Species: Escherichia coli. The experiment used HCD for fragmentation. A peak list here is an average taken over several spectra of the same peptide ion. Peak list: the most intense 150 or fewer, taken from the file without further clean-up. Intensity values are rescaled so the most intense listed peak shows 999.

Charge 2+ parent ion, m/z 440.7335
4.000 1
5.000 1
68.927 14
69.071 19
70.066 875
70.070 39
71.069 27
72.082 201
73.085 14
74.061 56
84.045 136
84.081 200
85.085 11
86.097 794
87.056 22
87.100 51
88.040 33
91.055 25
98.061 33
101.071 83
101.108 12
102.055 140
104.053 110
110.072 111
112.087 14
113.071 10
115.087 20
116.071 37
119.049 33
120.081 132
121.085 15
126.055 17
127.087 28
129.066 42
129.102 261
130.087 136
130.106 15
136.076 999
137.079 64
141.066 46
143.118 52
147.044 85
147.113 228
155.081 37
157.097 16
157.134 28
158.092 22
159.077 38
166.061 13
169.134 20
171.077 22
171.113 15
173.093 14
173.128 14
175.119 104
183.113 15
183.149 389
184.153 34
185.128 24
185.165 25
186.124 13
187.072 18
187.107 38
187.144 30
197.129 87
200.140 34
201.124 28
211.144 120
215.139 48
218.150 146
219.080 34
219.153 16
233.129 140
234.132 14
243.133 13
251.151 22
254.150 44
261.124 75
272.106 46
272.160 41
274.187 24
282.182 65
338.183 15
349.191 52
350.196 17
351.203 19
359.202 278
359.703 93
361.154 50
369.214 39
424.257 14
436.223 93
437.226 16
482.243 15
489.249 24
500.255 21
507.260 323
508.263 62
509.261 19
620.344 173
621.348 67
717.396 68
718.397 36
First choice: YPIASMAK
Estimated probability: 0.99
Elemental formula: C40H65N9O11S; Matched intensity: 75%; From protein: HTH-type transcriptional regulator GalS (galS, P25748); Residues: 290-297; Protein's organism: Escherichia coli; Stretches of unproven order: none
Fragment assignments:
- immonium Y, 136.08
- immonium P, 70.07
- immonium L/I, 86.10
- PI-CO internal, 183.15
- y5, 507.26
- y7++, 359.20
- y1-H2O, 129.10
- y1, 147.11
- immonium K-NH3, 84.08
- y6, 620.34
- y2, 218.15
- a2, 233.13
- y1-NH3, 130.09
- PI internal, 211.14
- immonium M, 104.05
- y7++ isotope, 359.70
- y4, 436.22
- b2, 261.12
- y7, 717.40
- y6 isotope, 621.35
- PIA internal, 282.18
- immonium Y isotope, 137.08
- y5 isotope, 508.26
- y3, 349.19
- immonium L/I isotope, 87.10
- ASMA internal, 361.15
- AS-H2O internal, 141.07
- IAS-H2O internal, 254.15
- IAS internal, 272.16
- PIAS internal, 369.21
- AS internal, 159.08
- y7 isotope, 718.40
- y2-H2O, 200.14
- PI-CO internal isotope, 184.15
- SM internal, 219.08
- y2-NH3, 201.12
- IA-CO internal, 157.13
- immonium P isotope, 71.07
- y5-H2O, 489.25
- IA internal, 185.13
- PIASM internal, 500.26
- y5 2nd isotope, 509.26
- y3 isotope, 350.20
- y2 isotope, 219.15
- y4 isotope, 437.23
- y1-H2O isotope, 130.11
- a2 isotope, 234.13
- immonium K, 101.11
- immonium K-NH3 isotope, 85.09